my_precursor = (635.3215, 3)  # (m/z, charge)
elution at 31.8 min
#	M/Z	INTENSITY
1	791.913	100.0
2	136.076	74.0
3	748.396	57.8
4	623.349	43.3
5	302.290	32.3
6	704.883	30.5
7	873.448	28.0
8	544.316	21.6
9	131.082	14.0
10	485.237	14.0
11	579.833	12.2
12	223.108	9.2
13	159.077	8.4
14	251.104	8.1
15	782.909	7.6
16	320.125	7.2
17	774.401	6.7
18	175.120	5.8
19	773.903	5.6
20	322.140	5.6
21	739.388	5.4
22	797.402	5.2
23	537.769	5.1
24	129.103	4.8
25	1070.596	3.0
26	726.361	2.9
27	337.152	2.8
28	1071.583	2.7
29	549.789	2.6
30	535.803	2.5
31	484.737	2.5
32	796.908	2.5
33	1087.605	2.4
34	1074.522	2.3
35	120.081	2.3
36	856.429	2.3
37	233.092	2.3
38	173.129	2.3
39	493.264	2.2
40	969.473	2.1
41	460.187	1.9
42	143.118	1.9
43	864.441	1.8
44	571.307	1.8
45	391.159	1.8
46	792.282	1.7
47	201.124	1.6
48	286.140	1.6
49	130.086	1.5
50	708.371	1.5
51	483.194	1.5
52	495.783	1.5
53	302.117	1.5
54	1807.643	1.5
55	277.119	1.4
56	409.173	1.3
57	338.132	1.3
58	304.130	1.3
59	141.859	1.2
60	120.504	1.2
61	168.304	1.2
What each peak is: 175.120 (y1); 495.783 (y9^2); 544.316 (y10^2); 579.833 (y11^2); 623.349 (y12^2); 704.883 (y13^2); 748.396 (y14^2); 791.913 (y15^2); 873.448 (y16^2); 159.077 (b2); 322.140 (b3); 409.173 (b4); 1070.596 (y10-NH3); 535.803 (y10-NH3^2); 739.388 (y14-H2O^2); 782.909 (y15-H2O^2); 864.441 (y16-H2O^2); 304.130 (b3-H2O); 391.159 (b4-H2O); 856.429 (b17-H2O^2); 131.082 (a2); 173.129 (internal SL-CO); 201.124 (internal SL); 223.108 (internal YS-CO); 233.092 (internal YS-H2O); 251.104 (internal YS); 320.125 (internal YSS-H2O); 338.132 (internal YSS); 571.307 (internal PVSSSL); 136.076 (Y immonium)
Call: SAYSSYSAPVSSSLSVRR
How sure: 0.99
Monoisotopic mass: 1902.9436 Da
Protein match: Neurofilament light polypeptide (NEFL, P07196)
Organism: Homo sapiens
Order taken from the database: S1-A2, V10-R17

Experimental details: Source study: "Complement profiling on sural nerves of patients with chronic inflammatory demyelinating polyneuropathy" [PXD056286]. Organism: Homo sapiens. The sample: material: sural nerve. The protease here was trypsin. Fragment spectra were generated by HCD and measured on Q Exactive HF.